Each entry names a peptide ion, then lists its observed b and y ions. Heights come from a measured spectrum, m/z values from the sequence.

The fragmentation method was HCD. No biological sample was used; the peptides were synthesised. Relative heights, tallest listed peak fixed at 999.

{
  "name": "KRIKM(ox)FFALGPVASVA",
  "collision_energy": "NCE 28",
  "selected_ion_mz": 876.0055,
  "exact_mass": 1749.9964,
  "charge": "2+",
  "mz": [738.431, 831.482, 781.947, 702.913, 1151.676, 1208.697, 604.852, 653.379, 1038.592, 543.314, 600.335, 576.342, 967.555, 1404.818, 189.123, 526.382, 673.418, 713.419, 820.486, 347.193, 1475.856, 784.456, 811.958, 276.155, 285.203, 519.799],
  "ab": [999, 939, 929, 669, 330, 210, 180, 160, 160, 140, 130, 110, 110, 60, 50, 50, 50, 50, 50, 40, 40, 30, 30, 20, 20, 20],
  "annotation": ["b13++", "b15++", "b14++", "b12++", "b9+", "b10+", "b10++", "b11++", "b8+", "y6+", "y7+", "b9++", "b7+", "b12+", "y2+", "b4+", "b5+", "y8+", "b6+", "y4+", "b13+", "y9+", "y15++", "y3+", "b2+", "b8++"]
}

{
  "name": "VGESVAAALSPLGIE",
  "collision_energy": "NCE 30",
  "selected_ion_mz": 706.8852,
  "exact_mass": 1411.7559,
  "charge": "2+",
  "mz": [528.303, 148.060, 615.335, 1152.626, 261.145, 885.468, 685.352, 798.436, 614.314, 318.166, 799.456, 286.140, 543.277, 373.172, 157.097, 472.240, 431.250, 1095.604, 728.419, 982.520, 870.493],
  "ab": [999, 819, 629, 420, 350, 300, 260, 240, 190, 160, 120, 110, 110, 90, 80, 80, 60, 60, 50, 50, 40],
  "annotation": ["y5+", "y1+", "y6+", "b13+", "y2+", "b10+", "b8+", "b9+", "b7+", "y3+", "y8+", "b3+", "b6+", "b4+", "b2+", "b5+", "y4+", "b12+", "y7+", "b11+", "y9+"]
}

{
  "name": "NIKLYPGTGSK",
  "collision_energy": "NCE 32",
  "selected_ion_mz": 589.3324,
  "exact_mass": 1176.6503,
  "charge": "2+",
  "mz": [546.288, 822.436, 475.769, 709.352, 950.531, 228.134, 469.313, 632.377, 532.311, 147.113, 356.229, 291.166, 449.235, 234.145, 392.214, 1031.552],
  "ab": [999, 733, 666, 639, 639, 240, 226, 120, 93, 80, 80, 67, 67, 53, 40, 13],
  "annotation": ["y6+", "y8+", "y9++", "y7+", "y9+", "b2+", "b4+", "b5+", "y10++", "y1+", "b3+", "y3+", "y5+", "y2+", "y4+", "b10+"]
}

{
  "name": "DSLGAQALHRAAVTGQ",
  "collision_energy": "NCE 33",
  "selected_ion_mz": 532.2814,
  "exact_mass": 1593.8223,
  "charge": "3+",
  "mz": [640.347, 147.076, 203.066, 696.889, 839.448, 204.098, 596.315, 305.146, 702.389, 952.532, 1023.569, 560.797, 611.836, 576.318, 645.849, 724.884, 404.214, 525.278, 373.172, 512.288, 316.150, 740.405, 444.209, 546.288, 696.373, 420.228, 475.251, 1151.628],
  "ab": [999, 609, 430, 430, 360, 330, 260, 230, 200, 170, 170, 150, 140, 130, 120, 110, 90, 70, 60, 60, 40, 40, 30, 30, 30, 20, 20, 20],
  "annotation": ["y13++", "y1+", "b2+", "y14++", "y8+", "y2+", "b12++", "y3+", "y7+", "y9+", "y10+", "b11++", "y12++", "y11++", "b13++", "b15++", "y4+", "b10++", "b4+", "y10++", "b3+", "y15++", "b5+", "y6+", "b14++", "y8++", "y5+", "y11+"]
}

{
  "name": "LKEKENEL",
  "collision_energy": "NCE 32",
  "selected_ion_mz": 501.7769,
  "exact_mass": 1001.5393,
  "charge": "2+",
  "mz": [761.368, 445.235, 889.463, 436.230, 871.452, 132.102, 242.186, 632.325, 371.229, 742.409, 375.187, 628.366, 371.708, 499.324, 261.145],
  "ab": [999, 659, 480, 330, 300, 270, 230, 210, 130, 110, 80, 80, 50, 50, 30],
  "annotation": ["y6+", "y7++", "y7+", "b7++", "b7+", "y1+", "b2+", "y5+", "b3+", "b6+", "y3+", "b5+", "b6++", "b4+", "y2+"]
}

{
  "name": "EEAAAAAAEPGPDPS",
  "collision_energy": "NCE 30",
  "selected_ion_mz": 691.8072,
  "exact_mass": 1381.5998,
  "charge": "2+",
  "mz": [569.257, 203.103, 472.204, 543.241, 614.278, 401.167, 698.299, 685.315, 330.130, 814.358, 415.182, 259.092],
  "ab": [999, 719, 170, 140, 140, 100, 100, 90, 80, 80, 70, 40],
  "annotation": ["y6+", "y2+", "y5+", "b6+", "b7+", "b4+", "y7+", "b8+", "b3+", "b9+", "y4+", "b2+"]
}

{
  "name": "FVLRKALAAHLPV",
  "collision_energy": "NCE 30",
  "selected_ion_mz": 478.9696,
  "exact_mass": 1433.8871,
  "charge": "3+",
  "mz": [215.139, 554.343, 610.885, 594.882, 247.144, 328.223, 644.424, 358.234, 970.620, 607.356, 414.776, 538.340, 715.461],
  "ab": [999, 629, 509, 70, 50, 40, 40, 30, 30, 20, 10, 10, 10],
  "annotation": ["y2+", "b10++", "b11++", "y11++", "b2+", "y3+", "b5+", "b6++", "b9+", "y6+", "b7++", "y10++", "b6+"]
}

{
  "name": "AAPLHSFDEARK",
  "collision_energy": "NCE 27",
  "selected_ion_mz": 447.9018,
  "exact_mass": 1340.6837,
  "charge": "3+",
  "mz": [600.312, 495.244, 143.081, 551.786, 852.421, 618.321, 374.251, 503.294, 635.831, 426.714, 765.389, 252.150, 989.480, 187.629, 309.664],
  "ab": [999, 612, 225, 175, 125, 75, 62, 62, 62, 50, 50, 37, 37, 12, 12],
  "annotation": ["y10++", "y8++", "b2+", "y9++", "y7+", "y5+", "y3+", "y4+", "y11++", "y7++", "y6+", "y4++", "y8+", "y3++", "y5++"]
}

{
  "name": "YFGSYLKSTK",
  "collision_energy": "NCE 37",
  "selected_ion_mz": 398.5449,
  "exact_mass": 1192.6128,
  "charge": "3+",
  "mz": [335.193, 463.287, 576.372, 147.113, 248.160, 739.435, 883.488, 370.221, 413.737, 826.467, 442.248, 311.139, 368.160, 288.689],
  "ab": [999, 739, 679, 470, 330, 230, 230, 130, 130, 120, 90, 50, 30, 20],
  "annotation": ["y3+", "y4+", "y5+", "y1+", "y2+", "y6+", "y8+", "y6++", "y7++", "y7+", "y8++", "b2+", "b3+", "y5++"]
}

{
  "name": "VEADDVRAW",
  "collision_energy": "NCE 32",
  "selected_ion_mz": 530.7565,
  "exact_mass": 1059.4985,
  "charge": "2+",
  "mz": [832.395, 531.304, 229.118, 961.437, 646.331, 761.358, 432.235, 205.097, 276.134, 300.155, 785.379],
  "ab": [999, 599, 470, 280, 240, 240, 100, 70, 40, 30, 10],
  "annotation": ["y7+", "y4+", "b2+", "y8+", "y5+", "y6+", "y3+", "y1+", "y2+", "b3+", "b7+"]
}

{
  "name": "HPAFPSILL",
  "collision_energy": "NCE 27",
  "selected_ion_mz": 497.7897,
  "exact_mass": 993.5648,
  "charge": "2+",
  "mz": [750.393, 245.186, 637.309, 863.477, 132.102, 235.119, 453.224, 319.158],
  "ab": [999, 330, 230, 210, 170, 120, 80, 20],
  "annotation": ["b7+", "y2+", "b6+", "b8+", "y1+", "b2+", "b4+", "b6++"]
}

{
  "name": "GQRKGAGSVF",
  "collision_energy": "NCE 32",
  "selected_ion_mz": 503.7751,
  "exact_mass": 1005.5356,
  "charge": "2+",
  "mz": [421.236, 166.086, 371.701, 742.395, 265.155, 655.363, 841.464, 598.342, 470.283, 328.185, 342.188, 186.087, 527.305, 821.463, 299.675, 665.362],
  "ab": [999, 669, 669, 589, 410, 400, 330, 270, 160, 150, 140, 130, 110, 70, 60, 40],
  "annotation": ["b9++", "y1+", "b8++", "b8+", "y2+", "b7+", "b9+", "b6+", "b4+", "b7++", "b3+", "b2+", "b5+", "y8+", "b6++", "y7+"]
}

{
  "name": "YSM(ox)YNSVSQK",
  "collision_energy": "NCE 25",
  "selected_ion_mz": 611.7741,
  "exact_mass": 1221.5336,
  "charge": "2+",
  "mz": [825.410, 486.726, 362.203, 530.242, 662.347, 972.445, 1059.478, 251.103, 548.304, 398.138, 147.113, 461.272, 275.171, 561.201, 675.244, 861.345, 762.276, 1076.435, 948.377],
  "ab": [999, 719, 709, 659, 589, 589, 430, 410, 400, 300, 200, 170, 100, 100, 90, 70, 30, 30, 20],
  "annotation": ["y7+", "y8++", "y3+", "y9++", "y6+", "y8+", "y9+", "b2+", "y5+", "b3+", "y1+", "y4+", "y2+", "b4+", "b5+", "b7+", "b6+", "b9+", "b8+"]
}